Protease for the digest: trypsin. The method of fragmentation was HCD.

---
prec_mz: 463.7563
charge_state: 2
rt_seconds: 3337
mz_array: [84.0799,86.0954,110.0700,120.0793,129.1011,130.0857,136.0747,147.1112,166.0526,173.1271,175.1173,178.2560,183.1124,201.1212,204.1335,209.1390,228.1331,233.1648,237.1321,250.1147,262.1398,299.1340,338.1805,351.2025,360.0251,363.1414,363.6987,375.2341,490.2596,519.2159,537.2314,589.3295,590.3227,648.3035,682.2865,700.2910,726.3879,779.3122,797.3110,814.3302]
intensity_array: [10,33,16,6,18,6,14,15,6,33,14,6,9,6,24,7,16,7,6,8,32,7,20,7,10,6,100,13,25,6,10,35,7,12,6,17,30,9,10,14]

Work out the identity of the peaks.
175.12 is y1 | 375.23 is y3 | 490.26 is y4 | 589.33 is y5 | 726.39 is y6 | 363.70 is y6^2 | 201.12 is b2 | 338.18 is b3 | 183.11 is b2-H2O | 173.13 is a2 | 209.14 is int VH-CO | 237.13 is int VH | 86.10 is imm. L/I | 110.07 is imm. H

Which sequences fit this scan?
- TVHVDLSR (98%)

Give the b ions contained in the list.
b2 and b3.

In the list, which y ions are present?
y1, y3, y4, y5 and y6.

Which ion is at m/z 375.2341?
mz=375.2341; ion=y3; description=the last 3 residues (LSR), charge 1+

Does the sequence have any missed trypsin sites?
Zero.